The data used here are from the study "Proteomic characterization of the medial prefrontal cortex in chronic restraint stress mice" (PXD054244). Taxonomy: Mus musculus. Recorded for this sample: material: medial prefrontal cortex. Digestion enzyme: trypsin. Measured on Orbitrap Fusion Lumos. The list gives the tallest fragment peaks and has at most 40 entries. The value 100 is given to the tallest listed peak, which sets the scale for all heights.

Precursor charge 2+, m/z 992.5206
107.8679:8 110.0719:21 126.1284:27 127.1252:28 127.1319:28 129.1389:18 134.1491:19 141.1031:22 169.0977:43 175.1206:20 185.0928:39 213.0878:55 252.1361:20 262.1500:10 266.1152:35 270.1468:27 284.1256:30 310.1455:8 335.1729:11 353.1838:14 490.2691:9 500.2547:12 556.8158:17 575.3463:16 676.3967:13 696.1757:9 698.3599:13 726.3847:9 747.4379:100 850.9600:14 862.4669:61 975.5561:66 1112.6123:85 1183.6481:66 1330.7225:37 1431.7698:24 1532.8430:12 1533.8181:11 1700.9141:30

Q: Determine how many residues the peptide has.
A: 19 amino acid residues.

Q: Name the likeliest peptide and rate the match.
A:
  DPAPATTFAHLDATTVLSR (90%)

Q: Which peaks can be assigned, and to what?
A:
| m/z | ion |
|---|---|
| 175.1206 | y1 +R |
| 262.1500 | y2 +S |
| 575.3463 | y5 +TVL |
| 676.3967 | y6 +T |
| 747.4379 | y7 +A |
| 862.4669 | y8 +D |
| 975.5561 | y9 +L |
| 1112.6123 | y10 +H |
| 556.8158 | y10^2 |
| 1183.6481 | y11 +A |
| 1330.7225 | y12 +F |
| 1431.7698 | y13 +T |
| 1532.8430 | y14 +T |
| 1700.9141 | y16 +PA |
| 850.9600 | y16^2 |
| 213.0878 | b2 +DP |
| 284.1256 | b3 +A |
| 266.1152 | b3-H2O |
| 185.0928 | a2 |
| 141.1031 | internal PA-CO |
| 169.0977 | internal PA |
| 252.1361 | internal PAT-H2O |
| 270.1468 | internal PAT |
| 110.0719 | immonium H |